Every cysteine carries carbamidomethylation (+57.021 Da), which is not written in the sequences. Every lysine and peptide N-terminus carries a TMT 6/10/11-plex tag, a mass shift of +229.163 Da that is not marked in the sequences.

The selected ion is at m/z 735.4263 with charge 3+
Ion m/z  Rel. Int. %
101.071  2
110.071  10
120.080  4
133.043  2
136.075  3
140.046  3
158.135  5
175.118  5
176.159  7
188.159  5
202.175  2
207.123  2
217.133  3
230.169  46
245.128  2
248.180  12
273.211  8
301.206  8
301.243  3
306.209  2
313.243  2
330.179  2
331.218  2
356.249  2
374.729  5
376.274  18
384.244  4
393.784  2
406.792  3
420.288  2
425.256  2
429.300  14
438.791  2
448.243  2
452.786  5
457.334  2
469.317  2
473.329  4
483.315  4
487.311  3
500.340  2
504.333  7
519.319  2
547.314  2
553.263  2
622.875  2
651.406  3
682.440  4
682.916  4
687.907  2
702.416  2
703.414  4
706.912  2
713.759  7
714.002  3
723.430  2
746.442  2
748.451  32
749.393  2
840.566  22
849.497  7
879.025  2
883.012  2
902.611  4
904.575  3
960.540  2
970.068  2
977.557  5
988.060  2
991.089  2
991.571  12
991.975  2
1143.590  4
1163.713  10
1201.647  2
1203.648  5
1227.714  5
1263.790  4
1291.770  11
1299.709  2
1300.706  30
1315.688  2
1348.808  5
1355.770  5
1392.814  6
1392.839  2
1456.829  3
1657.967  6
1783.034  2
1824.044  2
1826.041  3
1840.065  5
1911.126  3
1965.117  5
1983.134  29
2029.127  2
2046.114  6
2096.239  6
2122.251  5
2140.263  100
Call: AM[+15.9949]VKPPEQTPFQK (very strong, 99%)
Mods: oxidation on M2
Monoisotopic mass: 2203.2643 Da
Neutral mass: 2203.257 Da
Fragment ions: 101.071 (Q immonium), 120.080 (F immonium), 230.169 (tag ion), 273.211 (a_1), 301.206 (b_1), 374.729 (y_4²⁺), 376.274 (y_1), 384.244 (b_2-CH4SO), 425.256 (y_5²⁺), 448.243 (b_2), 452.786 (b_4²⁺), 483.315 (b_3-CH4SO), 487.311 (y_2-NH3), 504.333 (y_2), 519.319 (a_3), 547.314 (b_3), 553.263 (internal-PPEQT), 651.406 (y_3), 748.451 (y_4), 840.566 (b_4-CH4SO), 849.497 (y_5), 879.025 (y_11²⁺), 904.575 (b_4), 960.540 (y_6-NH3), 977.557 (y_6), 1163.713 (b_7-CH4SO), 1203.648 (y_8), 1227.714 (b_7), 1291.770 (b_8-CH4SO), 1300.706 (y_9), 1355.770 (b_8), 1392.814 (b_9-CH4SO), 1456.829 (b_9), 1657.967 (y_10), 1840.065 (y_12-CH4SO)

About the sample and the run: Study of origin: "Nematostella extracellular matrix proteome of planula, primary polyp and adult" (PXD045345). The sample was obtained from Nematostella vectensis. Sample conditions: material: decellularized mesoglea (extracellular matrix). Proteins were proteolysed with trypsin. The instrument used was Q Exactive.